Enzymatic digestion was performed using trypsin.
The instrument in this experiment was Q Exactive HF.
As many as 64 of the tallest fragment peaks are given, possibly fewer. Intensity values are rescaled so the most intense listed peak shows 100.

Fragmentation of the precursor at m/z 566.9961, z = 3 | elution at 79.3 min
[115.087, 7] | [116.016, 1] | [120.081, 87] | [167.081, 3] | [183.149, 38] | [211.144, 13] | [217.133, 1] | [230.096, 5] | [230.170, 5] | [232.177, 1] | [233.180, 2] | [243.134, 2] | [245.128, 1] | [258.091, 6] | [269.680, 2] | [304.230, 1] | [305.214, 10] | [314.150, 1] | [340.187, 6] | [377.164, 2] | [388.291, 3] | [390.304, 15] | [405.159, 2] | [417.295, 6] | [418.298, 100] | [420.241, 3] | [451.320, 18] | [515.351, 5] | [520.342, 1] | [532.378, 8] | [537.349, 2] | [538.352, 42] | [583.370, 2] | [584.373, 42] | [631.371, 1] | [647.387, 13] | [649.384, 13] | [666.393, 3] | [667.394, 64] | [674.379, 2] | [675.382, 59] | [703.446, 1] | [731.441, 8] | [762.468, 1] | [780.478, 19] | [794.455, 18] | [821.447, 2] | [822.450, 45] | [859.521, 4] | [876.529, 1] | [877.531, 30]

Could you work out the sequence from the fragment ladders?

Precursor m/z 566.9961 at 3+ works out to 1697.966 Da neutral mass.

From the C-terminus, the y series, with water plus one proton (19.018) as its origin:
y1 451.320: +432.302 = K(+304.21)
y2 538.352: +87.032 = S
y3 667.394: +129.042 = E
y4 780.478: +113.084 = L/I
y5 877.531: +97.053 = P
Final y -> MH+: 821.44 = an unread stretch

b-ion ladder, read starting at the N-terminus, from a single proton (1.007):
b1 418.298: +417.291 = L/I with the terminal +304.21
b2 515.351: +97.053 = P
b3 675.382: +160.031 = C(+57.02)
b4 822.450: +147.068 = F

[+304.2071]-IPC[+57.0215]FPIESK[+304.2071] is the matched peptide, and its calculated mass is 1697.967 Da. The masses do not tell L from I, so that choice is not read from the ladders.

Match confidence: 99%
Matched peaks:
120.08 → imm. F
183.15 → int. PI-CO
211.14 → int. PI
217.13 → int. FP-CO
230.10 → int. PC[+57.0215]-CO
243.13 → int. IE
245.13 → int. FP
258.09 → int. PC[+57.0215]
269.68 → y2 2+
305.21 → intact tag
340.19 → int. PIE
390.30 → a1
405.16 → int. PC[+57.0215]F
418.30 → b1
451.32 → y1
515.35 → b2
520.34 → y2-H2O
538.35 → y2
647.39 → a3
649.38 → y3-H2O
667.39 → y3
675.38 → b3
762.47 → y4-H2O
780.48 → y4
794.46 → a4
822.45 → b4
859.52 → y5-H2O
877.53 → y5